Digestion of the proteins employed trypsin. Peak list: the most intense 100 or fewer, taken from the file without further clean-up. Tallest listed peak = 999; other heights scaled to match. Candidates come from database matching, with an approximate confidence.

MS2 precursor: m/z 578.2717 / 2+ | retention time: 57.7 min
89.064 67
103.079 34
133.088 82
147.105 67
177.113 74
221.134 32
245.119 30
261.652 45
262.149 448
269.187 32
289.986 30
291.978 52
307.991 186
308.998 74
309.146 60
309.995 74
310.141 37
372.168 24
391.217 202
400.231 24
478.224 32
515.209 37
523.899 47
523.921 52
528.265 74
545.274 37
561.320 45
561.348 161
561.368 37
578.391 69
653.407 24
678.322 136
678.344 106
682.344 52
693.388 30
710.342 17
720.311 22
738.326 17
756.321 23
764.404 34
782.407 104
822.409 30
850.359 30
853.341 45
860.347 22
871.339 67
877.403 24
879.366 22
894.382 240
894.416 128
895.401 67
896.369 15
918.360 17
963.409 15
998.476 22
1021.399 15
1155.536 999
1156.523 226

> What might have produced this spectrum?
KRDYDTDSR
Posterior probability: 0.95

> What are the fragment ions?
ion	m/z
y_2-NH3	245.119
y_2	262.149
b_3	400.231
y_4	478.224
b_4-H2O	545.274
b_5	678.322
y_6	756.321
y_7-H2O	853.341
y_7	871.339
b_7	894.382
b_8-H2O	963.409
parent	1155.536

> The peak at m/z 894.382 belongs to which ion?
That's b_7 at m/z 894.382, in other words the first 7 residues (KRDYDTD), charge 1+.

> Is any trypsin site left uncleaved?
Yes; the enzyme missed 2, after K1 and R2.

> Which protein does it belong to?
NAD(P)H-dependent oxidoreductase (F7218_07790, A0A7K1P1Z7, Helicobacter pylori), residues 105 to 113 (not unique: other genes encoding it, 1).